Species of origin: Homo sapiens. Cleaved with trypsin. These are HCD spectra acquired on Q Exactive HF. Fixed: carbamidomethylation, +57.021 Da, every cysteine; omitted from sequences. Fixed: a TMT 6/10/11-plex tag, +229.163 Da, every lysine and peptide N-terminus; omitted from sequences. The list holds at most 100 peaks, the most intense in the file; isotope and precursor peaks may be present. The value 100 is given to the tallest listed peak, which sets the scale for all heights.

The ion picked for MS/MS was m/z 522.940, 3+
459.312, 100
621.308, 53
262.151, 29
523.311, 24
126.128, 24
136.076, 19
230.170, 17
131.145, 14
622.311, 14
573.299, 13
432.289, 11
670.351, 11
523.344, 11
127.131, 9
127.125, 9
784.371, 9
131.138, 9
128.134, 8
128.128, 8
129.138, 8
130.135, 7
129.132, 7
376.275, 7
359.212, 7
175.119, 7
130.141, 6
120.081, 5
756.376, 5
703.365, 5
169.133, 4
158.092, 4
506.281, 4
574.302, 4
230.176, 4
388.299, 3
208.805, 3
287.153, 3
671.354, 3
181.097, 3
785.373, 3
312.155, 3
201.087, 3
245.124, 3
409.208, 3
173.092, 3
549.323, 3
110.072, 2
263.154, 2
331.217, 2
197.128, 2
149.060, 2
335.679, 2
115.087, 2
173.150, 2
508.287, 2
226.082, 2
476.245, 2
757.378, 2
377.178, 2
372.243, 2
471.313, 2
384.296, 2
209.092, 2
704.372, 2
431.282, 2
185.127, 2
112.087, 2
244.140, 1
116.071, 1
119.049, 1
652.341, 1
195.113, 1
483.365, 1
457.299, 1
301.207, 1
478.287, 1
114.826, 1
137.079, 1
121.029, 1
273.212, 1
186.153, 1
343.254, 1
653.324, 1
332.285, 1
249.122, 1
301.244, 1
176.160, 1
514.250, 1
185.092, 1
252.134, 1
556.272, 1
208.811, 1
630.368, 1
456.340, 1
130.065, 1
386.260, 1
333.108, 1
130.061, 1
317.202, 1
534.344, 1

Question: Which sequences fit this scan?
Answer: EFDYLPPVDSR [very high, 99%]

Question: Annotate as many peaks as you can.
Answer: 112.087 (immonium R-NH3); 120.081 (immonium F); 126.128 (reporter); 127.125 (reporter); 127.131 (reporter); 128.128 (reporter); 128.134 (reporter); 129.132 (reporter); 129.138 (reporter); 130.135 (reporter); 130.141 (reporter); 131.138 (reporter); 131.145 (reporter); 136.076 (immonium Y); 137.079 (immonium Y 13C); 158.092 (y1-NH3); 169.133 (int. PV-CO); 175.119 (y1); 195.113 (int. PP); 197.128 (int. PV); 230.170 (tag ion); 244.140 (y2-H2O); 245.124 (y2-NH3); 262.151 (y2); 263.154 (y2 13C); 287.153 (y5(2+)); 312.155 (int. PVD); 331.217 (a1); 335.679 (y6(2+)); 359.212 (b1); 377.178 (y3); 409.208 (int. PPVD); 476.245 (y4); 478.287 (a2); 506.281 (b2); 556.272 (y5-NH3); 573.299 (y5); 574.302 (y5 13C); 621.308 (b3); 622.311 (b3 13C); 652.341 (y6-H2O); 653.324 (y6-NH3); 670.351 (y6); 671.354 (y6 13C); 756.376 (a4); 757.378 (a4 13C); 784.371 (b4); 785.373 (b4 13C)

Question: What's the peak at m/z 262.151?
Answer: That peak, m/z 262.151, is y2: the last 2 residues (SR), charge 1+.